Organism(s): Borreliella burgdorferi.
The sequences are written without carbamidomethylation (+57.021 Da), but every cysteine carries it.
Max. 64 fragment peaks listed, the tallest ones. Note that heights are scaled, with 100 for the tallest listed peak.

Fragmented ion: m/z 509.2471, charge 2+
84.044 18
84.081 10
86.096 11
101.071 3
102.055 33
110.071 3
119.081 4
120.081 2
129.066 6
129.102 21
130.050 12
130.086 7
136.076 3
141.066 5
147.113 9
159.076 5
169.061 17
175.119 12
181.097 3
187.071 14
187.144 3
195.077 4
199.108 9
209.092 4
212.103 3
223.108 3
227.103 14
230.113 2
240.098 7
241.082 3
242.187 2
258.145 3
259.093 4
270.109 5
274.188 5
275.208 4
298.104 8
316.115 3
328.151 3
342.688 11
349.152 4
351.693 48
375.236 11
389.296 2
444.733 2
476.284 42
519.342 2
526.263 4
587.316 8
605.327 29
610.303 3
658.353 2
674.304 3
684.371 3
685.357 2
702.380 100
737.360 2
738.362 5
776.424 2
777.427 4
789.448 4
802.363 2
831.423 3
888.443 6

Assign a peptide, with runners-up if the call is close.
1. (ac)-SEGPKESNK, 98%

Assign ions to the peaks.
84.044 immonium E-H2O, 84.081 immonium K-NH3, 102.055 a1, 129.102 y1-H2O, 130.050 b1, 130.086 y1-NH3, 147.113 y1, 159.076 int. EG-CO, 169.061 int. EG-H2O, 187.071 int. EG, 230.113 y4-H2O++, 241.082 b2-H2O, 258.145 int. KE, 259.093 b2, 298.104 b3-H2O, 316.115 b3, 342.688 y6-H2O++, 351.693 y6++, 587.316 y5-H2O, 605.327 y5, 684.371 y6-H2O, 685.357 y6-NH3, 702.380 y6, 888.443 y8

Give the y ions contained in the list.
y1, y5, y6 and y8.

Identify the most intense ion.
m/z 702.380 is due to y6, that is, the last 6 residues (PKESNK), charge 1+.

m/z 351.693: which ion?
For m/z 351.693, the assignment is y6++: the last 6 residues (PKESNK), charge 2+.